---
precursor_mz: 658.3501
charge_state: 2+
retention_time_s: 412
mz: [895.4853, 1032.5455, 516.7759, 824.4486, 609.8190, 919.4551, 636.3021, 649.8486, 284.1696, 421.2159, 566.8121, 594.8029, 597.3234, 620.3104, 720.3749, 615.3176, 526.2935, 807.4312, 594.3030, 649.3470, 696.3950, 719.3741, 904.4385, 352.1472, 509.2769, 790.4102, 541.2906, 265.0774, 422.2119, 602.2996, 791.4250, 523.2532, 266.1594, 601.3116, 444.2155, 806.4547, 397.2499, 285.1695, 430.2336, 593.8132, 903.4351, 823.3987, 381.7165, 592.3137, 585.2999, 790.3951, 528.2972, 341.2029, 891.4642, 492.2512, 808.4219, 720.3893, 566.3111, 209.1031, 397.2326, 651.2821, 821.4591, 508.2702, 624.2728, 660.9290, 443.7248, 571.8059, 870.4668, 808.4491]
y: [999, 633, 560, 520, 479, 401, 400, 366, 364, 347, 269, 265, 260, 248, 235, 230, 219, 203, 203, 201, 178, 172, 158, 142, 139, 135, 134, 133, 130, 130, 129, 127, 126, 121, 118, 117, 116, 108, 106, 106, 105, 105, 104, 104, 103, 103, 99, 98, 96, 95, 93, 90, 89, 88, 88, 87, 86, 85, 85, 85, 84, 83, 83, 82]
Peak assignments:
209.1031  internal HA
266.1594  y2-H2O
284.1696  y2
397.2499  y3
421.2159  b4
492.2512  b5
508.2702  y9-NH3++
516.7759  b10++
526.2935  y4
566.3111  y10++
585.2999  b11++
592.3137  a6
597.3234  y5
601.3116  y11-NH3++
602.2996  b6-H2O
609.8190  y11++
620.3104  b6
649.3470  prec-H2O++
649.8486  prec-NH3++
696.3950  y6
719.3741  b7
790.4102  b8
806.4547  y7-H2O
807.4312  y7-NH3
824.4486  y7
891.4642  a9
895.4853  y8
919.4551  b9
1032.5455  b10
Best hit: PSVHAQVAELHK
How sure: 99%
Mods: none
Backbone bonds with an ion: 10 of 11

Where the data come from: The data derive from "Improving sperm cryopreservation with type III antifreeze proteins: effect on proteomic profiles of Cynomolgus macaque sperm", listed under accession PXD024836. Conditions of this sample: organism: Macaca fascicularis; material: sperm. Cleaved with trypsin. Instrument for these spectra: timsTOF Pro.